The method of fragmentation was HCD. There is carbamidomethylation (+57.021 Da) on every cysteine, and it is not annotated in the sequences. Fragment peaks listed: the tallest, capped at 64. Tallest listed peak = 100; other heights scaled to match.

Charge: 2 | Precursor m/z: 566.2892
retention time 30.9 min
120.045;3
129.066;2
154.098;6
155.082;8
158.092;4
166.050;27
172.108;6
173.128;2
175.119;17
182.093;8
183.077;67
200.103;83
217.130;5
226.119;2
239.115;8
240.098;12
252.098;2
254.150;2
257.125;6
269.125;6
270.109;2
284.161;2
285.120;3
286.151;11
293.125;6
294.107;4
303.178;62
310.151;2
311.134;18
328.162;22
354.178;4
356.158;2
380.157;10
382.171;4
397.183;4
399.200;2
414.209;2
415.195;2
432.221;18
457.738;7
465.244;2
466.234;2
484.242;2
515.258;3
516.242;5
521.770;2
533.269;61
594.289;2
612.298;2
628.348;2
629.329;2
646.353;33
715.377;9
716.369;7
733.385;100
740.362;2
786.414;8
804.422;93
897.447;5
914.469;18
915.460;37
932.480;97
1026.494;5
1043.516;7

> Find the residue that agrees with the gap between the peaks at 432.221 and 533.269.
With a residue mass of 101.048, threonine (T) matches the gap of 101.048.

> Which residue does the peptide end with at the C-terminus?
Arginine [R].

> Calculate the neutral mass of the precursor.
Using (m/z − 1.00728) × 2, the mass is 1130.564 Da.

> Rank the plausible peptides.
AQQASLTEQR [99%]

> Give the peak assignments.
y(6) at 733.385 | y(8) at 932.480 | y(7) at 804.422 | b(2) at 200.103 | b(2)-17 at 183.077 | y(2) at 303.178 | y(4) at 533.269 | y(8)-17 at 915.460 | y(5) at 646.353 | b(3) at 328.162 | y(8)-18 at 914.469 | b(3)-17 at 311.134 | y(3) at 432.221 | y(1) at 175.119 | y(2)-17 at 286.151 | y(6)-18 at 715.377 | y(7)-18 at 786.414 | b(2)-18 at 182.093 | y(9)-17 at 1043.516 | y(8)-18(2+) at 457.738 | internal-QQ at 257.125 | a(2) at 172.108 | y(4)-17 at 516.242 | b(4)-17 at 382.171 | y(1)-17 at 158.092 | y(4)-18 at 515.258 | b(4) at 399.200 | y(3)-18 at 414.209 | b(3)-18 at 310.151 | y(5)-18 at 628.348 | y(9)-18(2+) at 521.770 | y(3)-17 at 415.195 | y(5)-17 at 629.329

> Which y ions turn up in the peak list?
y1, y2, y3, y4, y5, y6, y7 and y8.

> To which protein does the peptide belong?
Rap1 GTPase-GDP dissociation stimulator 1 (RAP1GDS1, P52306), residues 593 to 602.

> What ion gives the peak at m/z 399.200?
The ion observed at m/z 399.200 is b(4). It represents the first 4 residues (AQQA), charge 1+.

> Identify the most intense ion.
m/z 733.385 is y(6): the last 6 residues (SLTEQR), charge 1+.